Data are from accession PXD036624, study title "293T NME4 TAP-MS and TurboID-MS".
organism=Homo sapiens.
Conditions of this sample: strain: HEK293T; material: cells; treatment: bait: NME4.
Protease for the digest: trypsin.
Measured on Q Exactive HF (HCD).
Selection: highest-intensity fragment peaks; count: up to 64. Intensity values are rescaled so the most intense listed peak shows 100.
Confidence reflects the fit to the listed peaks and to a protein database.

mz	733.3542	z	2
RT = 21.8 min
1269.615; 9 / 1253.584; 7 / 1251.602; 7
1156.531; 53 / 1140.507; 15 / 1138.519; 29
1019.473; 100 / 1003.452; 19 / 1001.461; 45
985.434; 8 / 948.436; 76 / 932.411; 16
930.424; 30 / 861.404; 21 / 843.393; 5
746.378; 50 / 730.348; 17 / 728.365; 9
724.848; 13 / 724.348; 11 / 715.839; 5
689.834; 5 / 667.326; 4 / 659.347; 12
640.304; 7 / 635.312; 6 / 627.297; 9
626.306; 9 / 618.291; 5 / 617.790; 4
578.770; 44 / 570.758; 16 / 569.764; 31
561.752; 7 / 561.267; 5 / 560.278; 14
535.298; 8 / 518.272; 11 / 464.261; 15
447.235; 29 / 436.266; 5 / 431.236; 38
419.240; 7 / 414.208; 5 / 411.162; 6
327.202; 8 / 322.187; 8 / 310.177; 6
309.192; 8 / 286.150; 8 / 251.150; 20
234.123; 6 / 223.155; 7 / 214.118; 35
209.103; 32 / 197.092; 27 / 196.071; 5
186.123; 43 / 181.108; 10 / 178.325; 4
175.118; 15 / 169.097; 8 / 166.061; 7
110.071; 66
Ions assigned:
175.118,y(1)
431.236,y(4)
560.278,y(5)
659.347,y(6)
746.378,y(7)
861.404,y(8)
948.436,y(9)
1019.473,y(10)
1156.531,y(11)
578.770,y(11)++
1269.615,y(12)
635.312,y(12)++
197.092,b(2)
310.177,b(3)
447.235,b(4)
518.272,b(5)
286.150,y(2)-NH3
414.208,y(4)-NH3
728.365,y(7)-H2O
843.393,y(8)-H2O
930.424,y(9)-H2O
1001.461,y(10)-H2O
1138.519,y(11)-H2O
569.764,y(11)-H2O++
1251.602,y(12)-H2O
626.306,y(12)-H2O++
169.097,a(2)
419.240,a(4)
724.348,p-H2O++
724.848,p-NH3++
181.108,internal HA-CO
209.103,internal HA
223.155,internal IH-CO
251.150,internal IH
322.187,internal IHA
411.162,internal HASD
110.071,imm(H)
Potential peptides:
1) N[-17.0265]VIHASDSVEGAQR | 75%
Precursor neutral mass: 1464.694 Da